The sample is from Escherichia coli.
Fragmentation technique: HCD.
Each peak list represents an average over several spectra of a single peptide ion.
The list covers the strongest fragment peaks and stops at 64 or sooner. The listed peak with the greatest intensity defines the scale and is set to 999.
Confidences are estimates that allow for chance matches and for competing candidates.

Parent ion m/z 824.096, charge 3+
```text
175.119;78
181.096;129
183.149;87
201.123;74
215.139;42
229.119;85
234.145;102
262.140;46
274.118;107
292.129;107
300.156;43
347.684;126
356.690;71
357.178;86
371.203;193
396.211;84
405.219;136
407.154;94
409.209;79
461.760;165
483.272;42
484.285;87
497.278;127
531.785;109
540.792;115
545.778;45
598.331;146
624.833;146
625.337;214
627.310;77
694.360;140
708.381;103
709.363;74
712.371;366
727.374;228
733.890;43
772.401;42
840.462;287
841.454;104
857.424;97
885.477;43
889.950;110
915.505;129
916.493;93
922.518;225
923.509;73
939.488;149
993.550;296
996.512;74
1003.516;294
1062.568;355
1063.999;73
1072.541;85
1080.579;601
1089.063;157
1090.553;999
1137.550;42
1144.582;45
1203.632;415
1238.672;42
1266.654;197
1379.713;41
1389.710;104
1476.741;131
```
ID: RTPQAASPLASWLSYLEN(deam)LHSK
Reliability: 99%
Modified residues: deamidation on N18
Molecular formula: C111H172N30O34
Bonds covered: 15 of 21
Protein: Dihydrofolate synthase/folylpolyglutamate synthase (folC, P08192)
Protein positions: 5-26
Explained peaks: [(234.145, "y2+ +SK"), (371.203, "y3+ +H"), (484.285, "y4+ +L"), (300.156, "y5++ +N(deam)"), (841.454, "y7+ +LE"), (483.272, "b4+"), (625.337, "b6+ +AA"), (712.371, "b7+ +S"), (356.690, "b7++"), (405.219, "b8++ +P"), (922.518, "b9+ +L"), (461.760, "b9++"), (993.550, "b10+ +A"), (497.278, "b10++"), (1080.579, "b11+ +S"), (540.792, "b11++"), (1266.654, "b12+ +W"), (1379.713, "b13+ +L"), (733.890, "b14++ +S"), (694.360, "b7-H2O+"), (347.684, "b7-H2O++"), (396.211, "b8-H2O++"), (1062.568, "b11-H2O+"), (531.785, "b11-H2O++"), (624.833, "b12-H2O++"), (1238.672, "a12+"), (201.123, "int. LS"), (229.119, "int. N(deam)L"), (274.118, "int. SW"), (923.509, "b9+ isotope")]